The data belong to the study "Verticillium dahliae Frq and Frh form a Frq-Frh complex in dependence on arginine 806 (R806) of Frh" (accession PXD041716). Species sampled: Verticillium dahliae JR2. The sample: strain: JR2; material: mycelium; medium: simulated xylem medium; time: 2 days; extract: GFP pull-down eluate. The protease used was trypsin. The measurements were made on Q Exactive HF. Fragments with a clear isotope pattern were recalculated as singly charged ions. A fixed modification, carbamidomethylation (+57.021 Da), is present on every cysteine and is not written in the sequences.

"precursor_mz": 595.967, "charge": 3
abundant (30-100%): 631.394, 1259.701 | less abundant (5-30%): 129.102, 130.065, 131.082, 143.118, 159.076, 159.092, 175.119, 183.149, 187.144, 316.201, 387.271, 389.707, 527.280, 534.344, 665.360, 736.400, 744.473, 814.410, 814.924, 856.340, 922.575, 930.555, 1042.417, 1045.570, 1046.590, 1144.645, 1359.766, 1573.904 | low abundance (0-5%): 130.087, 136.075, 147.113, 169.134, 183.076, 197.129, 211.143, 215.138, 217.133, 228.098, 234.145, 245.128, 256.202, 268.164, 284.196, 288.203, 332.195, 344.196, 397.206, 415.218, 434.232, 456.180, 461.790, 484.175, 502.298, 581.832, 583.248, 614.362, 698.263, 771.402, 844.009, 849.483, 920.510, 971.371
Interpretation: ASSGDSHVDWLPFVLR - confident, 99%
Mods: none
Calculated monoisotopic mass: 1784.8846 Da
Intensity explained: 52%
Bond coverage: 10 of 15
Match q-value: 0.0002
Protein match: YetA (BJF96_g7684, A0A2J8F842)
Organism: Verticillium dahliae
Measured neutral mass: 1784.879 Da
Order taken from the database: A1-S2, S3-H7
Peak identities: a2+ 131.082; b2+ 159.076; W immonium 159.092; y1+ 175.119; int LP-CO 183.149; int LP 211.143; int PF-CO 217.133; b3-H2O+ 228.098; int PF 245.128; y2+ 288.203; y5++ 316.201; int PFV 344.196; y3+ 387.271; y4+ 534.344; y5-NH3+ 614.362; y5+ 631.394; y6+ 744.473; y14++ 814.410; b9+ 856.340; y7+ 930.555; b10+ 1042.417; y8+ 1045.570; y9+ 1144.645